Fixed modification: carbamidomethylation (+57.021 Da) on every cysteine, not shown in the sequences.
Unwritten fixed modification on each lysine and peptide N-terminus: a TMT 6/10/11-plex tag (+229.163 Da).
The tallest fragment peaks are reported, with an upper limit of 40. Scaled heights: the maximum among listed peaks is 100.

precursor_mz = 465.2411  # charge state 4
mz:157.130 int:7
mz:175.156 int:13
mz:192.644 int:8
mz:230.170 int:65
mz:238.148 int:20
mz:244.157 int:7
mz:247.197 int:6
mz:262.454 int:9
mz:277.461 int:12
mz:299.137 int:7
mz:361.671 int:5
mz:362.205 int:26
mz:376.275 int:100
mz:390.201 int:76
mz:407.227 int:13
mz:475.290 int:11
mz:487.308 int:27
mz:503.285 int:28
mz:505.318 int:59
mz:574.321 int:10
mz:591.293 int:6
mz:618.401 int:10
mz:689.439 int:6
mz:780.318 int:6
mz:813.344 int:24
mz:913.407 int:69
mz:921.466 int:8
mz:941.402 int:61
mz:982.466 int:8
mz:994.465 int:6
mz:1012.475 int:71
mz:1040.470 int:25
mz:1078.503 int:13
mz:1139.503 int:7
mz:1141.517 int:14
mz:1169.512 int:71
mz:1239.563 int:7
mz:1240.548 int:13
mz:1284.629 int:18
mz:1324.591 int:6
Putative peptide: unidentified
Neutral mass: 1856.935 Da

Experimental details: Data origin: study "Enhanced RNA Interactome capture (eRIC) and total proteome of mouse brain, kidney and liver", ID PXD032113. The sample was obtained from Mus musculus. Experimental condition: strain: C57BL/6J; genotype: wild type. The proteins had been digested by trypsin. Spectra from Orbitrap Fusion Lumos.